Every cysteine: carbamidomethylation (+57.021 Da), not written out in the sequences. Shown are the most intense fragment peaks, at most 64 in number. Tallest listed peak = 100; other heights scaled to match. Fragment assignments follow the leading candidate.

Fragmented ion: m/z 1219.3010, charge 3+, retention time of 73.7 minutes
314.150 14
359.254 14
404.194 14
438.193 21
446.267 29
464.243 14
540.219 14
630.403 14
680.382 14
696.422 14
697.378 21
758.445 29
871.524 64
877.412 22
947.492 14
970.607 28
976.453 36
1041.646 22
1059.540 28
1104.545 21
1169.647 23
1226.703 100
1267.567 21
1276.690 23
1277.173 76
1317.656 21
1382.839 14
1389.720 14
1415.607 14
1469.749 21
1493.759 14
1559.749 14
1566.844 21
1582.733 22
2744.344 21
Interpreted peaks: 446.27 = y(4) | 630.40 = y(6) +IA | 758.45 = y(7) +Q | 871.52 = y(8) +I | 970.61 = y(9) +V | 1041.65 = y(10) +A | 1226.70 = y(12) +GQ | 1276.69 = y(26)^2+ | 1104.55 = b(9) | 1559.75 = b(14) | 1566.84 = y(16)-NH3
Proposed sequence: MLVDFEQLQPGDSVIQNASNSGVGQAVIQIASALR (0.90)
Elemental formula: C157H259N45O53S
Theoretical neutral mass: 3654.8676 Da
Mass error: +3.7 ppm
Bonds covered: 9 of 34
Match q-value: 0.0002
Precursor neutral mass: 3654.881 Da
Stretches of unproven order: M1-Q9, P10-V14, I15-V23, G24-Q25, I30-A31, S32-R35

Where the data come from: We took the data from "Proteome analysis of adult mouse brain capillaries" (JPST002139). This one is from Mus musculus. The study sets up a method to isolate brain capillaries from a single mouse brain for proteomic analysis of the blood-brain barrier. This deposit holds the adult mouse data: brain capillary fractions and whole brain lysates, later compared with neonatal capillary fractions. Recorded for this sample: time: adult. Proteolytic enzyme: trypsin. Instrument of acquisition: TripleTOF 5600.